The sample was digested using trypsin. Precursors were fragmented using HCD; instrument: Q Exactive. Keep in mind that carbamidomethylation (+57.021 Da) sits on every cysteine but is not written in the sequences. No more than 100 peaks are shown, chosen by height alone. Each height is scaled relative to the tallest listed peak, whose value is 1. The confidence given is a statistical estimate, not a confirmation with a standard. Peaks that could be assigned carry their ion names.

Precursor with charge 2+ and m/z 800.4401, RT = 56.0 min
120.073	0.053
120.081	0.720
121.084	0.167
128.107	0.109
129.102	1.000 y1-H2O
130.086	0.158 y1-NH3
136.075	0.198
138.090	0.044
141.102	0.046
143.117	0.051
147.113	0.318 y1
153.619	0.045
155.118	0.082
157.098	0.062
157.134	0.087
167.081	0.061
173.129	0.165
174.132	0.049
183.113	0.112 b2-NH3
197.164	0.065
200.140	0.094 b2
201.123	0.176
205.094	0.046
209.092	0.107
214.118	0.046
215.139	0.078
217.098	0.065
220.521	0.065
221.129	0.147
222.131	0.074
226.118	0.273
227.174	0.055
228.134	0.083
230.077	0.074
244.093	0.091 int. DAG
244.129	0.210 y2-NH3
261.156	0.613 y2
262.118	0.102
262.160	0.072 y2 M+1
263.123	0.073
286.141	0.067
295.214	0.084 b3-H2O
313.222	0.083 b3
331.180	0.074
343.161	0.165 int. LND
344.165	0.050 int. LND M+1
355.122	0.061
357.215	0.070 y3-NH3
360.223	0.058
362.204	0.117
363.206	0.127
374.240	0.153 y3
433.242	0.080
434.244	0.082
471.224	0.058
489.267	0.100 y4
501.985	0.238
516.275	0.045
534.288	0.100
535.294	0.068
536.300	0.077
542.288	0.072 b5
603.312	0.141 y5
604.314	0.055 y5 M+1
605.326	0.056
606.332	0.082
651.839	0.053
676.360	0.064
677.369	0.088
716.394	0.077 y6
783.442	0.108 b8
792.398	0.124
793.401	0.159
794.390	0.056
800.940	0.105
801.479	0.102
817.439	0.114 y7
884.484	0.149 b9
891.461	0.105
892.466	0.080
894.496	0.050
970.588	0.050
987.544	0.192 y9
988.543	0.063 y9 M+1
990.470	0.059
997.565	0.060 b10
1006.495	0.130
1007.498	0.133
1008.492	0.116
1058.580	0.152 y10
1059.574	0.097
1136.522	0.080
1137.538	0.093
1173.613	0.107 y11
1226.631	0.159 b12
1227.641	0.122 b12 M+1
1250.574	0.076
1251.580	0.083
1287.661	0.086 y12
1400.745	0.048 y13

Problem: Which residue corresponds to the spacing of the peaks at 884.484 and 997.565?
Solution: The spacing comes out at 113.081. That corresponds to leucine or isoleucine (L/I), residue mass 113.084.

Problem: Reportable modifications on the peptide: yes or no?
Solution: No modifications to list.

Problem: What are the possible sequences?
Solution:
- KALNDAGLTINDINK: very high

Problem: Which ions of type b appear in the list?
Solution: b2, b3, b5, b8, b9, b10 and b12.

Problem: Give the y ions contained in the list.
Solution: y1, y2, y3, y4, y5, y6, y7, y9, y10, y11, y12 and y13.